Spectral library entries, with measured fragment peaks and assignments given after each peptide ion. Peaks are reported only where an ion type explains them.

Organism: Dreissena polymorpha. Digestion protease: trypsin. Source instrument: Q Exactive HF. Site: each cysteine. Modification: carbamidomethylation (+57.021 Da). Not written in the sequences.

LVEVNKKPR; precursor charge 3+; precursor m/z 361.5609
84.0451	11	immonium E-H2O
84.0814	28	immonium K-NH3
86.0970	100	immonium L/I
102.0553	9	immonium E
175.1200	18	y1
185.1651	38	a2
201.1242	34	internal VE-CO
229.1183	28	internal VE
272.1717	25	y2
321.7059	7	y5++
371.2410	10	y6++
400.2668	12	y3
426.7597	20	y7-H2O++
528.3608	20	y4
642.4052	35	y5
741.4779	12	y6
870.5185	8	y7
Assignment confidence: 0.99